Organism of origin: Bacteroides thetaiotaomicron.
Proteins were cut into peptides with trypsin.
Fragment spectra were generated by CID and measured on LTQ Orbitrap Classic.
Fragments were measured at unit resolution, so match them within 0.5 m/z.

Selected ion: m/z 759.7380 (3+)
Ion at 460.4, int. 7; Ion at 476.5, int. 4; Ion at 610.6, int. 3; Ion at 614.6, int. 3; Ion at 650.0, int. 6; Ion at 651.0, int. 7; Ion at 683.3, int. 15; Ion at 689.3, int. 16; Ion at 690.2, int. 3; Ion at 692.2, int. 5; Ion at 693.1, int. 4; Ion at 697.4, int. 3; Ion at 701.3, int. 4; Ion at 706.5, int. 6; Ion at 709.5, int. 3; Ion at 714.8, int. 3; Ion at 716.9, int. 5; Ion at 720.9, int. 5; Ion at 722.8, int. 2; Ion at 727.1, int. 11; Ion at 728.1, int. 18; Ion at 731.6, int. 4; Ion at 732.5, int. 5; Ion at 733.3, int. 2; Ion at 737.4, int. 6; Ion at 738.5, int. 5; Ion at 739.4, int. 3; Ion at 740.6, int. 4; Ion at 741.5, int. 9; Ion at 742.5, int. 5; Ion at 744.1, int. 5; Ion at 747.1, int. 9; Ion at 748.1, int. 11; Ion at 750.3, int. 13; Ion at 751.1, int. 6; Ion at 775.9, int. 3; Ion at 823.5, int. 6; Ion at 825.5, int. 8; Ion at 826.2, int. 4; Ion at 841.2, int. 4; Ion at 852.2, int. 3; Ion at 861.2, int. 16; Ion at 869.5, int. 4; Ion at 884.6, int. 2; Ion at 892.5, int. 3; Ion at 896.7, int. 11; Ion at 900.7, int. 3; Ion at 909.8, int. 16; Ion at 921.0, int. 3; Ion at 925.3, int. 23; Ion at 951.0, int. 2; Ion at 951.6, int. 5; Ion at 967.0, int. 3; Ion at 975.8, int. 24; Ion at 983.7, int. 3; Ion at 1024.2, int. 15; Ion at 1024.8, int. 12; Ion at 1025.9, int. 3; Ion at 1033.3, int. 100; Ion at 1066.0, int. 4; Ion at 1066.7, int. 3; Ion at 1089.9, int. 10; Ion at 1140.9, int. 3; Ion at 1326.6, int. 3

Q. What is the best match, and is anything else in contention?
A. VLDTGAAVADKVADKTFDLAEK [0.99]

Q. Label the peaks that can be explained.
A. 460.4: y4+, 823.5: y7+ +TFD, 951.6: y8+ +K, 740.6: y13++, 775.9: y14++ +A, 825.5: y15++ +V, 861.2: y16++ +A, 896.7: y17++ +A, 925.3: y18++ +G, 975.8: y19++ +T, 1033.3: y20++ +D, 689.3: y20+++, 1089.9: y21++ +L, 727.1: y21+++, 1140.9: b12+, 728.1: b15++ +ADK, 909.8: b18++ +TFD, 1024.2: y20-H2O++, 709.5: b8-H2O+, 683.3: y12++ or y20-H2O+++